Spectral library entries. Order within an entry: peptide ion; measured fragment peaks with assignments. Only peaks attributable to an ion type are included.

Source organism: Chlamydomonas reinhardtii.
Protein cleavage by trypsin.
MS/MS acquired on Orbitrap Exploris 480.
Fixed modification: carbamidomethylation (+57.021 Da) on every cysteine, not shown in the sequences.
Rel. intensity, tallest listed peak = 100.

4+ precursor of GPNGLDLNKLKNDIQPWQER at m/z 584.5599
155.082 [4.9] = b2
158.093 [3.1] = y1-NH3
159.092 [4.3] = immonium W
171.113 [1.4] = internal GL
172.072 [1.4] = internal NG
175.120 [14.3] = y1
212.104 [2.5] = internal PN
242.150 [2.3] = internal IQ
252.098 [1.6] = b3-NH3
256.145 [2.7] = internal PW-CO
269.124 [3.6] = b3
284.140 [3.4] = internal PW
285.156 [1.5] = internal NGL
304.162 [5.4] = y2
309.120 [1.5] = b4-NH3
315.146 [1.5] = internal WQ
326.146 [1.7] = b4
358.180 [5.6] = y5 2+
412.198 [2.3] = internal QPW
413.205 [2.8] = y6-H2O 2+
415.195 [2.3] = y3-NH3
432.221 [5.3] = y3
537.232 [1.6] = b6-NH3
554.258 [2.4] = b6
601.275 [1.6] = y4-NH3
618.301 [10.0] = y4
681.364 [1.6] = b13-H2O 2+
681.855 [3.2] = b13-NH3 2+
690.368 [7.7] = b13 2+
697.346 [1.3] = y5-H2O
698.328 [5.2] = y5-NH3
715.353 [100.0] = y5
825.400 [2.7] = y6-H2O
826.387 [10.2] = y6-NH3
843.413 [9.7] = y6
956.498 [3.2] = y7
Probability correct: 99%